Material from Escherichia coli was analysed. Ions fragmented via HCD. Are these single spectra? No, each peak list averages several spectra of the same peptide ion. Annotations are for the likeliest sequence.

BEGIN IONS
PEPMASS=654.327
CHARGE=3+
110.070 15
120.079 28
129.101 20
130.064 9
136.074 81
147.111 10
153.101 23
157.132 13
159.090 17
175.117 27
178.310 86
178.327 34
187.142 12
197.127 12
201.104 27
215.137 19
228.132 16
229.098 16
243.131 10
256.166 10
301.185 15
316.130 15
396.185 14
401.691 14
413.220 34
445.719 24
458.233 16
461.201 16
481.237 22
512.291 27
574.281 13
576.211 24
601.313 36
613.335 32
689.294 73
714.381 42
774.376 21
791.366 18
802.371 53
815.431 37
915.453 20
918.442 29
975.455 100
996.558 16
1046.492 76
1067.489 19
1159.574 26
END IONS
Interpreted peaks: 175.117 y1 | 413.220 y3 | 512.291 y4 | 613.335 y5 | 714.381 y6 | 815.431 y7 | 918.442 y8 | 975.455 y9 | 1046.492 y10 | 1159.574 y11 | 229.098 b2 | 316.130 b3 | 576.211 b5 | 689.294 b6 | 802.371 b7 | 915.453 b8 | 201.104 a2 | 774.376 a7 | 215.137 EL-28 internal | 243.131 EL internal | 461.201 SMEL internal | 110.070 imm(H)
ID: PMSMELLLAGCTTTVTHR
Conf.: 0.99
Molecular formula: C82H141N23O26S3; Share of listed intensity explained: 56%; Backbone bonds with an ion: 14 of 17